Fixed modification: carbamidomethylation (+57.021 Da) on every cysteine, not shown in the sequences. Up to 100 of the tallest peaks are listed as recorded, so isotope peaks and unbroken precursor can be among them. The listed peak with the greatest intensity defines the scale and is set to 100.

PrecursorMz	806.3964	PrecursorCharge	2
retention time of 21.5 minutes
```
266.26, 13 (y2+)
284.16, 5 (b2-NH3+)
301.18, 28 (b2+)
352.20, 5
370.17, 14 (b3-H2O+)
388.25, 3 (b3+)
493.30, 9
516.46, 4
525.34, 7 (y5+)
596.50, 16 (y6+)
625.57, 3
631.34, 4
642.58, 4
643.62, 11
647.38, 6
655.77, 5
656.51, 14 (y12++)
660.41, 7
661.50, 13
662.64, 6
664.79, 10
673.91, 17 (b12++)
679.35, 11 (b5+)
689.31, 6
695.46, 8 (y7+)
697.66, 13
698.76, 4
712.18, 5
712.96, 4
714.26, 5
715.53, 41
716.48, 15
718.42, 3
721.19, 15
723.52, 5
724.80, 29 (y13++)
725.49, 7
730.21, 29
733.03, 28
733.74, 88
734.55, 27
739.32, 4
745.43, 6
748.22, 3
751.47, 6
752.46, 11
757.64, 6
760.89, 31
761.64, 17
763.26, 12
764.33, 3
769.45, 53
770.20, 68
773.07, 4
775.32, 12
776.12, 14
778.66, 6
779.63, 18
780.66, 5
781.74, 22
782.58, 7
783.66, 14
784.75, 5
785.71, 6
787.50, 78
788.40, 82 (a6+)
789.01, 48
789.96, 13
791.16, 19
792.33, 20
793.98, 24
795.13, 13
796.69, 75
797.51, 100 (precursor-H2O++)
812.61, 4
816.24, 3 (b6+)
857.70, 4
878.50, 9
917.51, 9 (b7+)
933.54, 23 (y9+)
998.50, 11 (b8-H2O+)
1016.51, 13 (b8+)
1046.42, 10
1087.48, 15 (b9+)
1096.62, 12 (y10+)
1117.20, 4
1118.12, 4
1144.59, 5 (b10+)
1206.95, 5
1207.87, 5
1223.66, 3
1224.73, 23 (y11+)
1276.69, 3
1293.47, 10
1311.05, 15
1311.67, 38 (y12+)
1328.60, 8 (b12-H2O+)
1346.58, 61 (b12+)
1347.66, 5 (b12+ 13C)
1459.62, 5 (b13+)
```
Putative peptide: YHSQYHTVAGSDIK(+6) [99%]
Chemical formula: C65[13C]6H104N20O23 | Calculated mass: 1610.7784 Da | Mass error: -0.1 ppm | Backbone bonds with an ion: 12 of 13 | Neutral mass: 1610.778 Da

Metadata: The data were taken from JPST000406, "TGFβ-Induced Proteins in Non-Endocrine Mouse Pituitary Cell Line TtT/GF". Source organism: Mus musculus. Sample conditions: strain: TtT/GF; material: cultured cells; silac mix: vehicle (light) and SB431542 TGFβ receptor I inhibitor (heavy); fraction: fraction 15. The sample was digested using trypsin. Acquisition was done on LTQ Orbitrap. The fragment scans are low resolution (about ±0.5 m/z).